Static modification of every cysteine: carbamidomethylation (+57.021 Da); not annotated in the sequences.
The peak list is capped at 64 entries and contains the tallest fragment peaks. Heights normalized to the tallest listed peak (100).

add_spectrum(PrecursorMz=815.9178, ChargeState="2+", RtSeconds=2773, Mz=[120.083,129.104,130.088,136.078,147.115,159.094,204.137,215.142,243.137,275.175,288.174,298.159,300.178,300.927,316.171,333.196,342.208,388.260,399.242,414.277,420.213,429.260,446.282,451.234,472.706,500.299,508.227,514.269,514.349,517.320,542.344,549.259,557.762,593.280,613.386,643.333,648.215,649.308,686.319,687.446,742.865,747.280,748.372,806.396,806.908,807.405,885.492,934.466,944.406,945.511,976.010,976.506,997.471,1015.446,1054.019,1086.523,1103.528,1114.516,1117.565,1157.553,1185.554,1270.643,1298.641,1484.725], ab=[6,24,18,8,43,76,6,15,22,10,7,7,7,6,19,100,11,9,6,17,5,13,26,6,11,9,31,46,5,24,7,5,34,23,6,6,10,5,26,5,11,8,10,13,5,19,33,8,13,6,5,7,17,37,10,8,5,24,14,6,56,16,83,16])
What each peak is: y1 = 147.115, y2 = 333.196, y3 = 446.282, y4 = 517.320, y8 = 945.511, y10 = 1117.565, b3 = 399.242, b4 = 514.269, b6 = 686.319, b8 = 944.406, b8++ = 472.706, b9 = 1015.446, b9++ = 508.227, b10 = 1114.516, b10++ = 557.762, b11 = 1185.554, b11++ = 593.280, b12 = 1298.641, b13 = 1484.725, b13++ = 742.865, y1-H2O = 129.104, y1-NH3 = 130.088, y2-NH3 = 316.171, y3-NH3 = 429.260, a10 = 1086.523, a11 = 1157.553, a12 = 1270.643, precursor-H2O++ = 806.908, precursor-NH3++ = 807.405, immonium W = 159.094
Assignment: RLEDGDEEAVALWK (0.99)
Modifications: none | Matched intensity: 73% | Backbone bonds with an ion: 9 of 13 | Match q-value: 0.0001 | Precursor neutral mass: 1629.821 Da | Order not shown by the fragments: R1-E3, G5-D6
Probable co-eluting peptide: ELVLGEEDGKETTIQSGLESADK [z=3] - b2 = 243.137, b3 = 342.208, y4 = 420.213, y5 = 549.259, y8 = 806.396, y9 = 934.466

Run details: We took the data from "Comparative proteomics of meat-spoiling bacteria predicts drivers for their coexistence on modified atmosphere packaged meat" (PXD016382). Sample conditions: material: bacterial cells; medium: meat simulation medium; time: exponential growth phase. Proteolysis was carried out with trypsin. Instrument: Q Exactive HF-X; fragmentation: HCD.